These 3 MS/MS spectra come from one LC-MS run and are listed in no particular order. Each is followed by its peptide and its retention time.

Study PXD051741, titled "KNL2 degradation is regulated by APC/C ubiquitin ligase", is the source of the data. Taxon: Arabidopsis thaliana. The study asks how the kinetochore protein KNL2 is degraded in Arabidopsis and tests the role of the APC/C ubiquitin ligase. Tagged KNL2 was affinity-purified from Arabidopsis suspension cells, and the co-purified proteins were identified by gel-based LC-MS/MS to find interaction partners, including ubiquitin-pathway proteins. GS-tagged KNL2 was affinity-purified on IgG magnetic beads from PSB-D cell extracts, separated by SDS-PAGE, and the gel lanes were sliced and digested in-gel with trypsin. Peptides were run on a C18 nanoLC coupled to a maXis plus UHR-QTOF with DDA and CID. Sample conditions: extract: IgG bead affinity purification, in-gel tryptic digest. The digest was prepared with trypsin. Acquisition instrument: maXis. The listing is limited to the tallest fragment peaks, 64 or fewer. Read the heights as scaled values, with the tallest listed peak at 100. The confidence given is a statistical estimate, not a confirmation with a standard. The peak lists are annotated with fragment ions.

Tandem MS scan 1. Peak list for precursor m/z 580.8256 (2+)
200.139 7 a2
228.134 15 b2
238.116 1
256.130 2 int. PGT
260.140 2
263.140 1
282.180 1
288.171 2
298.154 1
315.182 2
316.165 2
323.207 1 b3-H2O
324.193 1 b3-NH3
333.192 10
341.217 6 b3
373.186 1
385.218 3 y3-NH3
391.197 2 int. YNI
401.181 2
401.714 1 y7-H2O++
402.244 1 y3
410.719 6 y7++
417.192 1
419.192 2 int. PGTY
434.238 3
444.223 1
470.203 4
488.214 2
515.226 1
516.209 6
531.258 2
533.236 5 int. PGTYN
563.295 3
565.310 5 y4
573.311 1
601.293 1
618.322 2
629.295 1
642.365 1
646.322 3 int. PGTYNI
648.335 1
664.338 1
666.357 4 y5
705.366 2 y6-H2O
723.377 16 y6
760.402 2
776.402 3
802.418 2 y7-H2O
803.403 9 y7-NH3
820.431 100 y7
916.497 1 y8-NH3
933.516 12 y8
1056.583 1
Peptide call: NIIPGTYNIR (confidence 99%)
RT (min): 38.9

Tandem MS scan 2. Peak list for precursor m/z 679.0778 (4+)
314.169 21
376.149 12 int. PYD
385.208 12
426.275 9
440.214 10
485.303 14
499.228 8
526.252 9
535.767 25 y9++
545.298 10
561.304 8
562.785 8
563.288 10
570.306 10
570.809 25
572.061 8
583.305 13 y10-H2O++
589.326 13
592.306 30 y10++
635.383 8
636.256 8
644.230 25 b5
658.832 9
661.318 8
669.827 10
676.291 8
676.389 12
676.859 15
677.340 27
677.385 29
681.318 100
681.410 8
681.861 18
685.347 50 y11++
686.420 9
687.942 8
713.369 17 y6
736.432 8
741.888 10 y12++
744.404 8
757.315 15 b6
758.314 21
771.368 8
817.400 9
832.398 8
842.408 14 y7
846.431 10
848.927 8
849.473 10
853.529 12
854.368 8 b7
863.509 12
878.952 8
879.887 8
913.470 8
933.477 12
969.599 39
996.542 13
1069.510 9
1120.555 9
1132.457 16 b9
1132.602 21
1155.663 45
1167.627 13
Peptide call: FDEHDIPYDVLWLDIEHTDGKR (confidence 99%)
RT (min): 59.8

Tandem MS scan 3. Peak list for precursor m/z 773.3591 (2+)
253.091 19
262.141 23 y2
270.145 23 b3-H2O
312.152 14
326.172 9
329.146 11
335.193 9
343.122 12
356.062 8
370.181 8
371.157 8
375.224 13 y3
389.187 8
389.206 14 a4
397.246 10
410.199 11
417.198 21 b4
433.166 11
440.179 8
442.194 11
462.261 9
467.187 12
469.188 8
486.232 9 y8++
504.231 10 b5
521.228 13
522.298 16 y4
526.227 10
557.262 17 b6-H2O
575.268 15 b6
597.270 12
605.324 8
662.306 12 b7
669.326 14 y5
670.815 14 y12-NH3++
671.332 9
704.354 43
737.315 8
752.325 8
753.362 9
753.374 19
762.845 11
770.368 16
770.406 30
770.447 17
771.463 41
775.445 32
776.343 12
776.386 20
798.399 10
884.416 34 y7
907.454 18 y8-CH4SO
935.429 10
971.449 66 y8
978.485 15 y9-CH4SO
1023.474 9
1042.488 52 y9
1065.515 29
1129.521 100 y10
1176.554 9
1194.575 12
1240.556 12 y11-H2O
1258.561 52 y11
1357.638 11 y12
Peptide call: TSVESASSQM[Oxidation]FIDK (confidence 99%)
RT (min): 30.2